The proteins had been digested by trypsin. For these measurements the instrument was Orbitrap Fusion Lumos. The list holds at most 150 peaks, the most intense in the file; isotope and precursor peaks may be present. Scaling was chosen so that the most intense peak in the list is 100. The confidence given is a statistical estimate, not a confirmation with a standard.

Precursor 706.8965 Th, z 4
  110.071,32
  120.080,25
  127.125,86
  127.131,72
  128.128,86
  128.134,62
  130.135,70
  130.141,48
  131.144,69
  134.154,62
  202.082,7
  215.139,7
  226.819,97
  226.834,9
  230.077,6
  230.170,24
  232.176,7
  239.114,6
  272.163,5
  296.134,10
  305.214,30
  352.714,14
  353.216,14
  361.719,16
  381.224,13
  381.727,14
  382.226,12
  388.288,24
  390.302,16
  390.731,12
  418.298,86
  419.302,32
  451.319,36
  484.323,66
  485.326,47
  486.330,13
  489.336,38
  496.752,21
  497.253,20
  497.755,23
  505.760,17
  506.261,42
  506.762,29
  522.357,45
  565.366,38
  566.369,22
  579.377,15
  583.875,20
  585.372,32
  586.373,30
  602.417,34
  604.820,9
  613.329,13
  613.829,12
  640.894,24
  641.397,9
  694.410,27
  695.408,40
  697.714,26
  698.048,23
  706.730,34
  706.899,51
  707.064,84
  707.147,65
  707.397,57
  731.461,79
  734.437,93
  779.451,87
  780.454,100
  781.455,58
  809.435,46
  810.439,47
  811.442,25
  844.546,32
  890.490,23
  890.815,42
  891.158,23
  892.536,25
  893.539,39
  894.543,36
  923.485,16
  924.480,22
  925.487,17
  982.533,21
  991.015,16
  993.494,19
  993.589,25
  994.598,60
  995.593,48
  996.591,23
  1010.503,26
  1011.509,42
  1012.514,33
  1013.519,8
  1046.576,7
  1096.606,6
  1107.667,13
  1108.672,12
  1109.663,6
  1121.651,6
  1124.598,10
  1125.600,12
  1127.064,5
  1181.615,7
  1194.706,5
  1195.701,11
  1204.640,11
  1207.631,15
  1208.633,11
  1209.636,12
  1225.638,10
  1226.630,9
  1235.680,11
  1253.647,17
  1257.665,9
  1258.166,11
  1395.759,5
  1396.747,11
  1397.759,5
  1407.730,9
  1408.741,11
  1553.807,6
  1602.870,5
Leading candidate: (+304.21)-IAIELFEDGDHNK(+304.21)PDAK(+304.21) (almost certain, 99%)
Elemental formula: C108[13C]21H205N25[15N]6O38
Monoisotopic mass: 2823.5588 Da
Error: -0.7 ppm
Peptide ends: one end was not made by the enzyme
Identified fragments: immonium H at 110.07, immonium F at 120.08, reporter ion at 127.13, reporter ion at 127.13, reporter ion at 128.13, reporter ion at 128.13, reporter ion at 130.14, reporter ion at 130.14, reporter ion at 131.14, reporter ion at 134.15, whole tag at 305.21, a1+ at 390.30, b1+ at 418.30, b1+ iso1 at 419.30, y1+ at 451.32, b2+ at 489.34, y2+ at 522.36, y5++ at 583.88, b3+ at 602.42, y6++ at 640.89, y6++ iso1 at 641.40, b13+++ at 697.71, b13+++ iso1 at 698.05, p++++ at 706.90, p++++ iso1 at 707.15, p++++ iso2 at 707.40, b4+ at 731.46, y4+ at 734.44, b5+ at 844.55, y12++ at 991.02, b8+ at 1235.68, b10+ at 1407.73, b10+ iso1 at 1408.74